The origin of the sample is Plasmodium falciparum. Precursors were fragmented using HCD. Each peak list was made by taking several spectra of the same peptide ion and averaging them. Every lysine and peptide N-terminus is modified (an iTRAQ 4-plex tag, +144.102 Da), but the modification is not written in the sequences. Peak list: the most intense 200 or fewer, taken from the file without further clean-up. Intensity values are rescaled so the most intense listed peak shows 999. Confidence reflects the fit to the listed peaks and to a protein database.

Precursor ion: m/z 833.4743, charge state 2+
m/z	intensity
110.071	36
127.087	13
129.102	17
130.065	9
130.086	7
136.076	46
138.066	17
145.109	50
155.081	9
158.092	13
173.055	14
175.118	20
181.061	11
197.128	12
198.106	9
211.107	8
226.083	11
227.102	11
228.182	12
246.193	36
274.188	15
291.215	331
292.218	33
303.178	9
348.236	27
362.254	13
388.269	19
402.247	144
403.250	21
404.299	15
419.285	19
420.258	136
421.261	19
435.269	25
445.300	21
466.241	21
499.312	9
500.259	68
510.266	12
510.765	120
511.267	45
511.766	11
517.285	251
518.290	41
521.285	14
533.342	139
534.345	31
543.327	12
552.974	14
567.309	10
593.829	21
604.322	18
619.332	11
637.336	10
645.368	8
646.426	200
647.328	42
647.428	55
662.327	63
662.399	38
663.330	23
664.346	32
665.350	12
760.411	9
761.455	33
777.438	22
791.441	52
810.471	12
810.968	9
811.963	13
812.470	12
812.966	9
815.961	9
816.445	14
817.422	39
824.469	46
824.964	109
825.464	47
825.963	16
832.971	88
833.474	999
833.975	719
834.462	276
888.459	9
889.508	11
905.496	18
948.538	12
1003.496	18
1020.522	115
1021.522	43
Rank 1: RTDFLQDILEK
Assignment confidence: 0.99
Calculated mass: 1664.9341 Da
Explained intensity: 75%
Backbone bonds with an ion: 7 of 10
Order taken from the database: R1-D3, F4-L5
Peak identities: tag ion = 145.109 | y1-NH3 = 274.188 | y1 = 291.215 | y1 isotope = 292.218 | y2-H2O = 402.247 | y2-H2O isotope = 403.250 | y2 = 420.258 | y2 isotope = 421.261 | b3-NH3 = 500.259 | b7++ = 510.765 | b7++ isotope = 511.267 | b7++ 2nd isotope = 511.766 | b3 = 517.285 | b3 isotope = 518.290 | y3 = 533.342 | y3 isotope = 534.345 | b8++ = 567.309 | y4 = 646.426 | b4-NH3 = 647.328 | y4 isotope = 647.428 | b5-NH3 = 760.411 | y5 = 761.455 | b5 = 777.438 | p-H2O++ = 824.469 | p-NH3++ = 824.964 | p-NH3++ isotope = 825.464 | p-NH3++ 2nd isotope = 825.963 | p++ = 833.474 | p++ isotope = 833.975 | y6 = 889.508 | b6 = 905.496 | b7-NH3 = 1003.496 | b7 = 1020.522 | b7 isotope = 1021.522